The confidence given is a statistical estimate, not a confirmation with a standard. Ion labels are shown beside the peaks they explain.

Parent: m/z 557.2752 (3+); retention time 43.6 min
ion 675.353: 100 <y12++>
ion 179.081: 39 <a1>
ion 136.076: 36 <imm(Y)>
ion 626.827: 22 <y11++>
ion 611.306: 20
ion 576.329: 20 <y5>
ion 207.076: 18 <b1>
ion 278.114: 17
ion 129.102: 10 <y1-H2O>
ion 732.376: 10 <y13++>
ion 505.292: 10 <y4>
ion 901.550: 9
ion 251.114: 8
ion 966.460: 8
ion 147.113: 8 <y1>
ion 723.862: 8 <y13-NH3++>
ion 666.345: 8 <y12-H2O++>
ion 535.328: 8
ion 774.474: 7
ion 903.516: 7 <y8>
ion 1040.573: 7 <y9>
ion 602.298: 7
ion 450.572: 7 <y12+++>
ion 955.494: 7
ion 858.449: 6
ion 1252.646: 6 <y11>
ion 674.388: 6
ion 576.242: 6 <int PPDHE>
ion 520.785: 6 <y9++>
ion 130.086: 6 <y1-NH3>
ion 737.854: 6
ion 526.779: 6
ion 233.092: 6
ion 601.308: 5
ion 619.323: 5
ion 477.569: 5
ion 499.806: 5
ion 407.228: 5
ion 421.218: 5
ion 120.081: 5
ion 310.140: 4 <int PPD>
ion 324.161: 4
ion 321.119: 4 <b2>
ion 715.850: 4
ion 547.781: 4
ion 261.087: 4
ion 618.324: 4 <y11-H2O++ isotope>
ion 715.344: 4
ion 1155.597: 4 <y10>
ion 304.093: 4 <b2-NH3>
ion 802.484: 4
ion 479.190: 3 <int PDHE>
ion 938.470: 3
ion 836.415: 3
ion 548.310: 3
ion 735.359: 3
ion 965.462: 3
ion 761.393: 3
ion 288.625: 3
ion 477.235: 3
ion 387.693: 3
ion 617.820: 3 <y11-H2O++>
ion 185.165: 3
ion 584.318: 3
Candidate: [Carbamyl]-YNPPDHEVVAMARK 99%
PTMs: carbamylation on the N-terminus; Monoisotopic mass: 1668.8042 Da; Error: -0.3 ppm; Matched intensity: 63%; Neutral mass: 1668.804 Da; Order taken from the database: E7-V9, M11-R13

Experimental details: Organism(s): Homo sapiens. Experimental condition: strain: U2OS; treatment: hydroxyurea; time: 2 h; extract: His10-SUMO-2 conjugate purification (denaturing). Enzyme: trypsin. Fragmentation by HCD.